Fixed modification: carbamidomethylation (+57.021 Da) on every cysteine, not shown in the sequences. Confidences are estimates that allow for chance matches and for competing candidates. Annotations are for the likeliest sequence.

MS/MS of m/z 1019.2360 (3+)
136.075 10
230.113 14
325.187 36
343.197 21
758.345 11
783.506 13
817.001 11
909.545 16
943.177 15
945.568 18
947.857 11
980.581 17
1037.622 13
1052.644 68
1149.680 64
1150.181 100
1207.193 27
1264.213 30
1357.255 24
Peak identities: 783.51 = y7, 1052.64 = y10 +PAT, 817.00 = y15++, 909.55 = y17++ +AN, 980.58 = y19++ +AA, 1149.68 = y22++ +PQI, 1207.19 = y23++ +D, 1264.21 = y24++ +N, 1357.26 = y25++ +W, 947.86 = y26+++ +Q, 343.20 = b3 +ITQ, 758.35 = b6 +WND, 325.19 = b3-H2O, 230.11 = int TQ, 1150.18 = y22++ M+1
Shortlist:
  ITQWNDPQIAAANPELKLPATPITVVVR: 90%
Molecular formula: C139H227N37O40
Monoisotopic mass: 3054.6866 Da
Error: -0.1 ppm
Explained intensity: 89%
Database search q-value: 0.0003

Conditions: The sample: material: biological traces on historical clothing; extract: SDS-PAGE single band, trypsin digest. Digestion was done with trypsin. Source instrument: Orbitrap Astral.